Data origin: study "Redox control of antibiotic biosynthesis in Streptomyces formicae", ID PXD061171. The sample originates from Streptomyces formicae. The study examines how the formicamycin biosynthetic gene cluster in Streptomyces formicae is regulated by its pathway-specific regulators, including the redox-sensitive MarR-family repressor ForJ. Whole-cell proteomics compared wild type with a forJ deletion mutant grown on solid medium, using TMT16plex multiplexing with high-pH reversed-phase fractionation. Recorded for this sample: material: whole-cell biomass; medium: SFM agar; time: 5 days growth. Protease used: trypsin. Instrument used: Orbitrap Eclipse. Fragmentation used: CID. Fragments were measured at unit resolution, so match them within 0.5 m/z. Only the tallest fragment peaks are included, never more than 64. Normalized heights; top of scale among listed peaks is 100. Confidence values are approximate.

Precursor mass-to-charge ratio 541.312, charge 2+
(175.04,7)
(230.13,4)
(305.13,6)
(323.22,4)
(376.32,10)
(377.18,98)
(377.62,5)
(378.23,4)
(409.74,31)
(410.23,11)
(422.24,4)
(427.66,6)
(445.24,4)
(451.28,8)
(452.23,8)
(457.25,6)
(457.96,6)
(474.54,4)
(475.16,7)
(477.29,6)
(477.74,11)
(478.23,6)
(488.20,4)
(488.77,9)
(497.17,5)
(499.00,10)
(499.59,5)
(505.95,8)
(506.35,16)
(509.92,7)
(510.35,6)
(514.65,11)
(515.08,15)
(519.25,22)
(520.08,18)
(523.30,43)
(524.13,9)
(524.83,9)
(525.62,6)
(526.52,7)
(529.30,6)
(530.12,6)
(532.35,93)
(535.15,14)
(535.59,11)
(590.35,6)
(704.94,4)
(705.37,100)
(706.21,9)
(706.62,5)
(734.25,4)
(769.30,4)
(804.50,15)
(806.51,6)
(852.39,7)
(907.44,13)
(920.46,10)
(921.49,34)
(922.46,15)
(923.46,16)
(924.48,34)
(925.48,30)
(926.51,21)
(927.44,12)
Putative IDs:
- (tmtpro)-ATIDTTR	highly likely, 95%
Modifications: a TMTpro tag on the N-terminus | Elemental formula: C39[13C]7H81N11[15N]2O16 | Calculated mass: 1080.6100 Da | Share of listed intensity explained: 37% | Bond coverage: 6 of 6 | From protein: Enhanced intracellular survival protein (KY5_2754, A0A291Q828) | Order not shown by the fragments: none
Peak labels:
- b4, 705.37
- y3, 377.18
- prec-H2O^2+, 532.35
- b6, 907.44
- b1, 376.32
- y4-NH3, 475.16
- y1, 175.04
- b2, 477.29
- b3, 590.35
- b5, 806.51